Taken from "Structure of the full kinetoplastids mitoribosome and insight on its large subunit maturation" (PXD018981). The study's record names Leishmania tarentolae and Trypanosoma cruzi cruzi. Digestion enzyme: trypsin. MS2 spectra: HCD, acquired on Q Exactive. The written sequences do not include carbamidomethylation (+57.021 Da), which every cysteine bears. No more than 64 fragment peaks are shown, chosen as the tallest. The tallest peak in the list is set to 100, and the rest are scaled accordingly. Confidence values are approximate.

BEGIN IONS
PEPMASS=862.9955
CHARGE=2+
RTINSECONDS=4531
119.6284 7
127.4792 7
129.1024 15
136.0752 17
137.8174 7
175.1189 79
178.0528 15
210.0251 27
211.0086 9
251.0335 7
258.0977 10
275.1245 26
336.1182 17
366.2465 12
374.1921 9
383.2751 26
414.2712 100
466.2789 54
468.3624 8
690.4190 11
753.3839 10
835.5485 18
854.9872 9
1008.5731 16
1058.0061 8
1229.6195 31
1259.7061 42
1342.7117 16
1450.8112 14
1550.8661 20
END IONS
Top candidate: LLRIPLEHTADYKR
Confidence: 90%
Molecular formula: C78H129N23O21; Mass error: +1.8 ppm; Share of listed intensity explained: 50%; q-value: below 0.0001; Order not fixed by the main ion series: L1-R3, P5-E7, T9-D11, Y12-K13
Identified fragments: 136.08 imm Y; 175.12 y1; 366.25 b3-NH3; 383.28 b3; 466.28 y3; 753.38 y6; 835.55 b7; 1229.62 y10; 1259.71 b11; 1342.71 y11; 1550.87 b13